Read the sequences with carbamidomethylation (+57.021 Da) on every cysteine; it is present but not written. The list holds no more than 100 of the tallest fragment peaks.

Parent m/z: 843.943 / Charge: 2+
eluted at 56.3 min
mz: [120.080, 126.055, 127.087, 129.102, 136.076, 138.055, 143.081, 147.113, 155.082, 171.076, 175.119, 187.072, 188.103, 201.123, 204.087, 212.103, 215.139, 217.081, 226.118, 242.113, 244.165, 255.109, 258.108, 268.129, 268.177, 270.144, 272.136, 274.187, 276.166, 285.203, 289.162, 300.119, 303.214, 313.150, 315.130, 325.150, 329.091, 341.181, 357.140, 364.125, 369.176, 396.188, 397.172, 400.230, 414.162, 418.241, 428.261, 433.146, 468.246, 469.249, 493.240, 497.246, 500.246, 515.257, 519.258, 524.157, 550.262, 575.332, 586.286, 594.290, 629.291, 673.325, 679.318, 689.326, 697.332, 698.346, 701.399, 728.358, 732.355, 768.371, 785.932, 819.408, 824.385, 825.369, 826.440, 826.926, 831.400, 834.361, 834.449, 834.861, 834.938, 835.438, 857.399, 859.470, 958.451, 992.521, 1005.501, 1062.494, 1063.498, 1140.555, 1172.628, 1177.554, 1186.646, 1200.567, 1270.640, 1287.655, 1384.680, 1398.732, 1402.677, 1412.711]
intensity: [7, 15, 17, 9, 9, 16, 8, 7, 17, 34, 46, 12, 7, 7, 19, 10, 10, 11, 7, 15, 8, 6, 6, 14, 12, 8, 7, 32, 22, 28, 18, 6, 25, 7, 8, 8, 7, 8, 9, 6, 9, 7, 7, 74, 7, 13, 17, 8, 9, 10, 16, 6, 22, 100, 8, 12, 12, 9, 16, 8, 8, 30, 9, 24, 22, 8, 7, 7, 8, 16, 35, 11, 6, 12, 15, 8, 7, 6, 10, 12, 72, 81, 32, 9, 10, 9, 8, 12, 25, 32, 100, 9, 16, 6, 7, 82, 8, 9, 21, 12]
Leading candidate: KRDN(deam)ALELSQLENR
Chance of being right: 99%
Close rivals: none found
Modifications: deamidation on N4 | Formula: C69H119N23O26 | Calculated monoisotopic mass: 1685.8697 Da | Share of listed intensity explained: 40% | Bonds covered: 6 of 13 | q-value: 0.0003 | Protein: Angiopoietin-related protein 2 (ANGPTL2, Q9UKU9) | Location: 148-161 | Organism: Homo sapiens | Order not shown by the fragments: K1-R2, A5-E7, L8-E12
Ion assignments:
175.119  y(1)+
187.072  int(N(deam)A)
201.123  int(LS)
268.177  b(2)-NH3+
272.136  y(2)-NH3+
285.203  b(2)+
289.162  y(2)+
400.230  b(3)+
497.246  b(4)-H2O+
515.257  b(4)+
834.938  prec-H2O++
835.438  prec-H2O++ 13C
859.470  y(7)+
1172.628  y(10)+
1287.655  y(11)+
1384.680  y(12)-H2O+
1398.732  b(12)+
1402.677  y(12)+

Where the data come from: The sample was sourced from Homo sapiens. Sample details: material: intervertebral disc; extract: 4M guanidine hydrochloride extract, tryptic peptides; fraction: high pH reversed-phase fraction 2. The protease here was trypsin. Instrument used: Orbitrap Fusion Lumos. Fragmentation used: HCD.